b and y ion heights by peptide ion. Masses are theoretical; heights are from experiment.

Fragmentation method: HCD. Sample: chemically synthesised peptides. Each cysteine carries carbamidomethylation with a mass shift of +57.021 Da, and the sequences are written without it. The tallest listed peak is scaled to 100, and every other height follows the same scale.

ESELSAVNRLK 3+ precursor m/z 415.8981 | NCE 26
147.113 [9%] [y1] 217.082 [6%] [b2] 260.197 [1%] [y2] 265.674 [4%] [y4++] 315.208 [15%] [y5++]
350.727 [23%] [y6++] 394.243 [100%] [y7++] 450.785 [54%] [y8++] 515.306 [17%] [y9++] 530.341 [27%] [y4]
558.822 [9%] [y10++] 629.409 [26%] [y5] 700.446 [13%] [y6] 787.478 [20%] [y7]

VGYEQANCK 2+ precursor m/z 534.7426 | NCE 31
147.113 [21%] [y1] 157.097 [27%] [b2] 307.143 [21%] [y2] 320.160 [19%] [b3] 421.186 [26%] [y3]
449.203 [17%] [b4] 456.698 [29%] [y7++] 485.208 [14%] [y8++] 492.223 [54%] [y4] 577.262 [6%] [b5]
620.282 [60%] [y5] 749.325 [67%] [y6] 912.388 [37%] [y7] 969.409 [100%] [y8]

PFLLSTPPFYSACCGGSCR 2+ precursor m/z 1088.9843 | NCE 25
245.128 [10%] [b2] 358.213 [26%] [b3] 471.297 [14%] [b4] 536.225 [1%] [y5] 558.329 [7%] [b5]
659.376 [13%] [b6] 696.255 [1%] [y6] 711.273 [1%] [y12++] 756.429 [2%] [b7] 759.800 [46%] [y13++]
810.324 [3%] [y14++] 856.286 [2%] [y7] 910.382 [1%] [y16++] 927.323 [3%] [y8] 966.924 [2%] [y17++]
1014.355 [9%] [y9] 1040.458 [1%] [y18++] 1163.614 [1%] [b10] 1177.418 [5%] [y10] 1421.540 [9%] [y12]
1518.592 [100%] [y13] 1619.640 [13%] [y14] 1706.672 [15%] [y15] 1819.756 [5%] [y16]

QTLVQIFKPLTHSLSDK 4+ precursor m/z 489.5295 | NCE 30
147.113 [34%] [y1] 343.677 [18%] [y6++] 349.172 [9%] [y3] 462.256 [19%] [y4] 462.598 [10%] [y12+++]
499.269 [100%] [y9++] 505.284 [40%] [y13+++] 538.307 [58%] [y14+++] 549.288 [32%] [y5] 563.317 [23%] [y10++]
576.001 [10%] [y15+++] 636.851 [32%] [y11++] 686.347 [9%] [y6] 693.393 [43%] [y12++] 757.422 [28%] [y13++]
787.394 [13%] [y7] 997.531 [38%] [y9]

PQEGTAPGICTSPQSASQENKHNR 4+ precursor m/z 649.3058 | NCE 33
175.119 [4%] [y1] 226.119 [20%] [b2] 289.162 [5%] [y2] 355.161 [7%] [b3] 426.221 [16%] [y3]
465.896 [15%] [y12+++] 513.230 [3%] [b5] 542.268 [3%] [y9++] 584.267 [35%] [b6] 585.784 [14%] [y10++]
649.813 [33%] [y11++] 668.359 [7%] [y5] 670.985 [17%] [y18+++] 698.340 [100%] [y12++] 738.342 [35%] [b8]
741.856 [40%] [y13++] 792.380 [39%] [y14++] 797.401 [5%] [y6] 851.426 [15%] [b9] 872.395 [57%] [y15++]
925.460 [5%] [y7] 957.448 [5%] [y17++] 1012.492 [12%] [y8] 1083.529 [6%] [y9] 1120.527 [3%] [y21++]
1170.561 [10%] [y10]

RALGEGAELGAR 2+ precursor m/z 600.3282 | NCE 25
175.119 [41%] [y1] 228.146 [4%] [b2] 416.262 [96%] [y4] 477.754 [8%] [b10++] 527.294 [36%] [b5]
673.363 [48%] [y7] 784.395 [100%] [b8] 859.427 [5%] [y9] 897.479 [21%] [b9] 954.500 [15%] [b10]
972.511 [11%] [y10] 1025.537 [30%] [b11] 1043.548 [30%] [y11]

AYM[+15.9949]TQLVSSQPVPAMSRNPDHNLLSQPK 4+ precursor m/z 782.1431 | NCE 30
147.113 [2%] [y1] 235.108 [3%] [b2] 244.166 [8%] [y2] 382.143 [6%] [b3] 459.256 [2%] [y4]
572.340 [2%] [y5] 602.309 [22%] [y16+++] 611.249 [6%] [b5] 667.683 [5%] [y18+++] 710.369 [2%] [y19+++]
724.333 [9%] [b6] 823.402 [6%] [b7] 854.433 [3%] [y15++] 902.960 [100%] [y16++] 936.526 [8%] [y8]
952.494 [7%] [y17++] 1001.020 [72%] [y18++] 1108.566 [8%] [y20++] 1152.082 [12%] [y21++] 1201.616 [3%] [y22++]

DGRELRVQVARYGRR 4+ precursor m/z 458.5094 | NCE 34
173.056 [3%] [b2] 175.119 [100%] [y1] 229.603 [1%] [b4++] 276.156 [3%] [b7+++] 276.156 [3%] [y4++]
286.145 [2%] [b5++] 329.157 [10%] [b3] 335.862 [2%] [y8+++] 364.196 [13%] [b6++] 368.884 [5%] [y9+++]
388.242 [1%] [y3] 389.725 [4%] [y6++] 413.730 [3%] [b7++] 427.578 [17%] [b11+++] 439.259 [51%] [y7++]
458.199 [24%] [b4] 458.613 [65%] [y11+++] 477.759 [8%] [b8++] 501.627 [12%] [y12+++] 503.289 [10%] [y8++]
527.294 [7%] [b9++] 551.305 [5%] [y4] 552.823 [6%] [y9++] 552.973 [22%] [b14+++] 562.812 [4%] [b10++]
630.873 [3%] [y10++] 722.394 [1%] [b12++]

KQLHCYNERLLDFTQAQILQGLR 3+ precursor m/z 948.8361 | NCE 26
175.119 [18%] [y1] 257.161 [7%] [b2] 370.245 [17%] [b3] 507.304 [22%] [b4] 586.367 [11%] [y5]
699.451 [13%] [y6] 728.380 [23%] [b11++] 785.893 [100%] [b12++] 827.510 [10%] [y7] 859.428 [13%] [b13++]
886.513 [12%] [y15++] 898.547 [23%] [y8] 909.951 [13%] [b14++] 973.981 [14%] [b15++] 1009.499 [15%] [b16++]
1026.605 [15%] [y9] 1073.529 [17%] [b17++] 1089.587 [25%] [y18++] 1127.653 [14%] [y10] 1130.071 [12%] [b18++]
1169.602 [52%] [y19++] 1238.132 [42%] [y20++] 1274.722 [28%] [y11] 1294.674 [30%] [y21++]

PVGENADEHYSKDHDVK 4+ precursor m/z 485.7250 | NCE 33
147.113 [44%] [y1] 197.128 [39%] [b2] 246.181 [100%] [y2] 249.637 [9%] [y4++] 254.150 [8%] [b3]
361.208 [9%] [y3] 376.853 [7%] [y9+++] 383.193 [18%] [b4] 414.714 [4%] [y7++] 419.867 [7%] [y10+++]
443.202 [5%] [b12+++] 458.209 [6%] [y11+++] 475.204 [5%] [b9++] 481.888 [4%] [y12+++] 496.246 [18%] [y8++]
497.235 [20%] [b5] 498.267 [24%] [y4] 564.775 [24%] [y9++] 565.573 [19%] [b15+++] 568.273 [4%] [b6]
581.924 [10%] [y15+++] 600.252 [4%] [b11++] 613.294 [13%] [y5] 614.947 [6%] [y16+++] 629.297 [12%] [y10++]
683.299 [19%] [b7] 686.810 [31%] [y11++] 722.329 [35%] [y12++] 779.350 [45%] [y13++] 790.342 [5%] [b14++]
812.342 [5%] [b8] 828.421 [12%] [y7] 843.871 [8%] [y14++] 872.382 [33%] [y15++] 991.484 [12%] [y8]